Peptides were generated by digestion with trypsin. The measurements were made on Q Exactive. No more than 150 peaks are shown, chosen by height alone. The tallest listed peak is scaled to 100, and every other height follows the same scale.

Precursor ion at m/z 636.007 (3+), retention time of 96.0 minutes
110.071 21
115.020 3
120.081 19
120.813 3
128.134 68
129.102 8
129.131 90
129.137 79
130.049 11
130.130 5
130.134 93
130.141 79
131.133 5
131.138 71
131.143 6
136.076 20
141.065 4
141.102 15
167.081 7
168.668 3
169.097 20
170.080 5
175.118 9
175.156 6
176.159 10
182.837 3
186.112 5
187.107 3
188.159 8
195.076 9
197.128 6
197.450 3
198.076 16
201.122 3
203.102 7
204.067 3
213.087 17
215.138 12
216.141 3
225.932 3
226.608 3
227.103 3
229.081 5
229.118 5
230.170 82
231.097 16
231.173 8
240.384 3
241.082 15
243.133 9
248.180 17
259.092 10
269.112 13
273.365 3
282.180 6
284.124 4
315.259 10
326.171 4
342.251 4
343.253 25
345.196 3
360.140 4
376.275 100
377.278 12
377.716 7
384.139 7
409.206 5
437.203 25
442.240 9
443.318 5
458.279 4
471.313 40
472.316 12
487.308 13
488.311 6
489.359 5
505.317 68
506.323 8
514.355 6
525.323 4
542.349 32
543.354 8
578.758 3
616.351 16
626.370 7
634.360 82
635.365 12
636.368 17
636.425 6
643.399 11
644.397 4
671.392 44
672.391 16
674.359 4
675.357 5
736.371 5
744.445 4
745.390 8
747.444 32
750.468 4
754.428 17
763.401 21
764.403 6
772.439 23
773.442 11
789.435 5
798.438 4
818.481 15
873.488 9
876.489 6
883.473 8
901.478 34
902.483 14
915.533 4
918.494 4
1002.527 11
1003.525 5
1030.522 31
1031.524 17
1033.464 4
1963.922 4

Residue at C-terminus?
Lysine (K)

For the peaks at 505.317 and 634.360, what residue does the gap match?
The residue mass of glutamate (E) is 129.043, which matches the gap of 129.043.

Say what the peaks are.
376.275 = y1 +K[TMT6plex] | 505.317 = y2 +E | 634.360 = y3 +E | 763.401 = y4 +E | 876.489 = y5 +L | 343.253 = b1 +[TMT6plex]-L | 471.313 = b2 +Q | 542.349 = b3 +A | 671.392 = b4 +E | 772.439 = b5 +T | 901.478 = b6 +E | 1030.522 = b7 +E | 487.308 = y2-18 | 616.351 = y3-18 | 745.390 = y4-18 | 525.323 = b3-17 | 754.428 = b5-18 | 883.473 = b6-18 | 315.259 = a1 | 443.318 = a2 | 514.355 = a3 | 643.399 = a4 | 744.445 = a5 | 873.488 = a6 | 1002.527 = a7 | 203.102 = internal ET-28 | 213.087 = internal ET-18 | 215.138 = internal EL-28 | 231.097 = internal ET | 241.082 = internal EE-18 | 243.133 = internal EL | 259.092 = internal EE | 360.140 = internal ETE | 230.170 = tag ion | 128.134 = reporter | 129.131 = reporter | 129.137 = reporter | 130.130 = reporter | 130.134 = reporter | 130.141 = reporter | 131.133 = reporter | 131.138 = reporter | 131.143 = reporter | 216.141 = internal EL-28 iso1 | 231.173 = tag ion iso1 | 377.278 = y1 iso1 | 472.316 = b2 iso1 | 488.311 = y2-18 iso1 | 506.323 = y2 iso1 | 543.354 = b3 iso1 | 635.365 = y3 iso1 | 644.397 = a4 iso1 | 672.391 = b4 iso1 | 764.403 = y4 iso1 | 773.442 = b5 iso1 | 902.483 = b6 iso1 | 1003.525 = a7 iso1 | 1031.524 = b7 iso1

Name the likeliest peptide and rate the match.
- [TMT6plex]-LQAETEELEEEK[TMT6plex] [0.99]

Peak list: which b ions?
b1, b2, b3, b4, b5, b6 and b7.